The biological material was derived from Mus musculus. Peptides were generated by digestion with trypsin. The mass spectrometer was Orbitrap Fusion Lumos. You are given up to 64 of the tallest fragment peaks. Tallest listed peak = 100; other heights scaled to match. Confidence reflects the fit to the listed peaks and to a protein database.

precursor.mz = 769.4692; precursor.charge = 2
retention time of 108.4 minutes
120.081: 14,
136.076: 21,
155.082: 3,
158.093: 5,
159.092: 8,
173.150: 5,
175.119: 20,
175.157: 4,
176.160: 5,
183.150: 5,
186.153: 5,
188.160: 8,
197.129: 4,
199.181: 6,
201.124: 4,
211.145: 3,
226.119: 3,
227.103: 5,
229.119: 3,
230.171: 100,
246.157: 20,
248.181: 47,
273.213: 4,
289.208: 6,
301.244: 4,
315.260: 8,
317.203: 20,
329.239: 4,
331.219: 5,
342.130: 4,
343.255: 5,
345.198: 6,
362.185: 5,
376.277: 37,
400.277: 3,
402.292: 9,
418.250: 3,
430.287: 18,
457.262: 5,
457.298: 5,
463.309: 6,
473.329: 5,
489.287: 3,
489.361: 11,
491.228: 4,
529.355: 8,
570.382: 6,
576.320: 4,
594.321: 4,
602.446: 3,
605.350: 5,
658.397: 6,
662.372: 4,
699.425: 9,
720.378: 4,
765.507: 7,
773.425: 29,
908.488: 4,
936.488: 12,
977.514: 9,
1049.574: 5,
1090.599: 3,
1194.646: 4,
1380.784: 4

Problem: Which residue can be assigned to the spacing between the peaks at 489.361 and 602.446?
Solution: Difference 113.085, in line with leucine or isoleucine (L/I) (residue mass 113.084).

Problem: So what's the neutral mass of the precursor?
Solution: 1536.924 Da, found by subtracting 1.00728 from the m/z and multiplying the difference by 2.

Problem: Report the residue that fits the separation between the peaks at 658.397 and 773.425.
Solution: The spacing of 115.028 matches aspartate (D), whose residue mass is 115.027.

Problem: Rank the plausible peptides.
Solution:
1. (+229.16)-SIVEDYLLK(+229.16), probability 99%

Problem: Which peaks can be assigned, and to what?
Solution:
230.17 cleaved tag
376.28 y1
773.43 b5
136.08 imm Y
317.20 b1
430.29 b2
936.49 b6
489.36 y2
402.29 a2
529.36 b3
765.51 y4
658.40 b4
289.21 a1
1049.57 b7
908.49 a6
602.45 y3

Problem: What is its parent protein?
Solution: Pleckstrin homology domain-containing family G member 3 (Plekhg3, Q4VAC9), residues 114 to 122.

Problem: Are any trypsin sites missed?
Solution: Missed sites: 0.

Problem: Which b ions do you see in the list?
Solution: b1, b2, b3, b4, b5, b6 and b7.